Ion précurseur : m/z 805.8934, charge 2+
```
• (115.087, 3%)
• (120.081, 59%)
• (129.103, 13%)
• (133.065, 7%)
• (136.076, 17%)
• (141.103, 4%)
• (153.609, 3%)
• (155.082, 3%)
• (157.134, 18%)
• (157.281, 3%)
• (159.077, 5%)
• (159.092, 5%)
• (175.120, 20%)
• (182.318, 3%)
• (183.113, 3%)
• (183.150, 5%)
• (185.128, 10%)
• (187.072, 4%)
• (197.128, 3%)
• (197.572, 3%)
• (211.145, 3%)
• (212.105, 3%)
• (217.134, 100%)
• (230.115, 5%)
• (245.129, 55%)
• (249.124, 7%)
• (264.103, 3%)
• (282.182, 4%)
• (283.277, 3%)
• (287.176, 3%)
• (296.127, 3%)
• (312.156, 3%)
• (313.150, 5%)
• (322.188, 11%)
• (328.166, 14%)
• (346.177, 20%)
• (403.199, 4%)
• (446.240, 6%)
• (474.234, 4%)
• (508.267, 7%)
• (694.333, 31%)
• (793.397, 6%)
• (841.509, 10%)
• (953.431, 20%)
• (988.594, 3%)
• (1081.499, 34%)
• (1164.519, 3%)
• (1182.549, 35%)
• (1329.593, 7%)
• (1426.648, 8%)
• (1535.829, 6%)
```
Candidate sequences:
1. LAPFTGAC(+57.02)VGEWFR (confidence 99%)
Modifications: carbamidomethylation on C8; Formula: C75H107N19O19S; Calculated mass: 1609.7711 Da; Matched intensity: 81%; Cleavages seen: 10 of 13; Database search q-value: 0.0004; Protein: ATP synthase subunit alpha (SMACR_05959, A0A8S8ZW40); Position in protein: 286-299; Species: Sordaria macrospora; Measured neutral mass: 1609.772 Da
Annotation: internal-PF-CO = 217.134; Imm-F = 120.081; internal-PF = 245.129; y10 = 1182.549; y9 = 1081.499; y5 = 694.333; y7 = 953.431; internal-PFT = 346.177; y1 = 175.120; a2 = 157.134; internal-PFT-H2O = 328.166; y2 = 322.188; b2 = 185.128; y12 = 1426.648; y3 = 508.267; internal-FT = 249.124; y11 = 1329.593; y6 = 793.397; Imm-W = 159.092; internal-TGA = 230.115; internal-TG = 159.077; internal-GE = 187.072; internal-PFTG = 403.199; b3 = 282.182; internal-PFTGA = 474.234; internal-TGA-H2O = 212.105; y10-H2O = 1164.519

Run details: The biological material was derived from Sordaria macrospora. Recorded for this sample: material: mycelium, biotin affinity-enriched proteins; medium: Biomalt maize medium. Protein cleavage by trypsin. What were the spectra measured on? Q Exactive HF. Note that fragments of known charge are reported as if singly charged.